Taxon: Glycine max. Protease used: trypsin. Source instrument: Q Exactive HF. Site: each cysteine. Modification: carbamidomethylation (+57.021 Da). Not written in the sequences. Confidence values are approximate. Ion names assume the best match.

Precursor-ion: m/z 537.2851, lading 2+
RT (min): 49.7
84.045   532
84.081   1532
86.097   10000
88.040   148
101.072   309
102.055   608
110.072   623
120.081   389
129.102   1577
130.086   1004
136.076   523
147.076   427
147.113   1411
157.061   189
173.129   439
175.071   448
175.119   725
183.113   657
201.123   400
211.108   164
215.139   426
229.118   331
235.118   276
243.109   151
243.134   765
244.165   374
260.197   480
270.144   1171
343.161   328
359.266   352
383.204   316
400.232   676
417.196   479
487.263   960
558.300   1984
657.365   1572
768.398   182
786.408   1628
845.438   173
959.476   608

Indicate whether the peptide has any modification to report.
The answer is no.

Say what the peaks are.
y1 at 175.119, y3 at 400.232, y4 at 487.263, y5 at 558.300, y6 at 657.365, y7 at 786.408, b2 at 175.071, b4 at 417.196, y3-NH3 at 383.204, y7-H2O at 768.398, b2-H2O at 157.061, b3-H2O at 270.144, a2 at 147.076, int. SI-CO at 173.129, int. SI-H2O at 183.113, int. SI at 201.123, int. EV-H2O at 211.108, int. IE-CO at 215.139, int. EV at 229.118, int. IE at 243.134, Imm-E-H2O at 84.045, Imm-L/I at 86.097, Imm-Q at 101.072, Imm-E at 102.055

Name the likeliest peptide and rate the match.
SSIEVASPQR (confidence 99%)

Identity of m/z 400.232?
The peak at m/z 400.232 comes from y3, that is, the last 3 residues (PQR), charge 1+.

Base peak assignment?
m/z: 86.097 | Ion: Imm-L/I | Description: the immonium ion of leucine or isoleucine

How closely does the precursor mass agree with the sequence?
Computed m/z 537.2829, giving +4.1 ppm error.